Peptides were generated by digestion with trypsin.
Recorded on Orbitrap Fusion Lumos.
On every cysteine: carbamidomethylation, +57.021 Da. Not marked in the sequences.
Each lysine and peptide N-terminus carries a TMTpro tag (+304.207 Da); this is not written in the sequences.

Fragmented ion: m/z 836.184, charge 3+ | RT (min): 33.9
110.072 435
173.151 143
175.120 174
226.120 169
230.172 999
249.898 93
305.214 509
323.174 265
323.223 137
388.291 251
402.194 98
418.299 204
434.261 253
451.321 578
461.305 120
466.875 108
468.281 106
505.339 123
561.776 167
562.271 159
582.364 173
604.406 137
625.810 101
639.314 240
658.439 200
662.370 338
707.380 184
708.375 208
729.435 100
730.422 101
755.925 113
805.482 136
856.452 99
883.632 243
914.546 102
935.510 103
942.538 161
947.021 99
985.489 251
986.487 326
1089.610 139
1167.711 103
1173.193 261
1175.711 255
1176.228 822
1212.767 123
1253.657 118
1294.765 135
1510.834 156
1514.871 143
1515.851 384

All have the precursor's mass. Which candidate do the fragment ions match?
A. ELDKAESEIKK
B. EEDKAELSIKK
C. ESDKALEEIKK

Answer A: ELDKAESEIKK.

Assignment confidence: high
Fragment assignments:
305.214,tag ion
434.261,b1
451.321,y1
662.370,b3
755.925,b8(2+)
883.632,y2
1212.767,y5
1294.765,b6
1510.834,b8
Probable second peptide in the scan: LSVNSHFMK [z=2] - y2 582.364, b3 604.406, y3 729.435, b5 805.482, b6 942.538, b7 1089.610